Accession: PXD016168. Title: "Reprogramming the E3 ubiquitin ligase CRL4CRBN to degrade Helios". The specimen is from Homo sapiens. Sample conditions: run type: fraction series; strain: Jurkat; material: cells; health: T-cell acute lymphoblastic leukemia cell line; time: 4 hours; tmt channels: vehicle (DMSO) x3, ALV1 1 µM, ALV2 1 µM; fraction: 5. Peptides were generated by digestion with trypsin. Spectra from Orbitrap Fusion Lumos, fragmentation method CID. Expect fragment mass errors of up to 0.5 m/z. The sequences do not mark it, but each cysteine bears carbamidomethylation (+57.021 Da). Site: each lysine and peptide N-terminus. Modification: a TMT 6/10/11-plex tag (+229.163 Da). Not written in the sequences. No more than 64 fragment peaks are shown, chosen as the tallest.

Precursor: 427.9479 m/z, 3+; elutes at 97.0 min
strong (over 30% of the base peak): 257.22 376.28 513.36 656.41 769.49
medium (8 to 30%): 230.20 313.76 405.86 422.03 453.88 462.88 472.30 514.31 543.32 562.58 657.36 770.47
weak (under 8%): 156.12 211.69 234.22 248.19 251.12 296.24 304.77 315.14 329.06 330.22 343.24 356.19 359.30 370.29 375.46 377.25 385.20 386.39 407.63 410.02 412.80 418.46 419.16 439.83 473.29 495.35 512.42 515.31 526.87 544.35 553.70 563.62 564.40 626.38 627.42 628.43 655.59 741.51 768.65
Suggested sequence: IEALLHK
Confidence in the match: 99%
Not ruled out: none in contention
Chemical formula: C54[13C]8H106N12[15N]2O14; Matched intensity: 82%; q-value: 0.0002; Source protein: Presequence protease, mitochondrial (PITRM1, Q5JRX3); Species: Homo sapiens; Neutral mass: 1280.822 Da; Stretches of unproven order: I1-E2
Peak annotations: y1 (376.28); y2 (513.36); y2²⁺ (257.22); y3 (626.38); y4²⁺ (370.29); y5²⁺ (405.86); b2 (472.30); b3 (543.32); b4 (656.41); b5 (769.49); b6²⁺ (453.88); y3²⁺ or y6³⁺ (313.76); prec-H2O³⁺ (422.03); y1 isotope (377.25); b2 isotope (473.29); y2 isotope (514.31); b3 isotope (544.35); y3 isotope (627.42); b4 isotope (657.36); b5 isotope (770.47)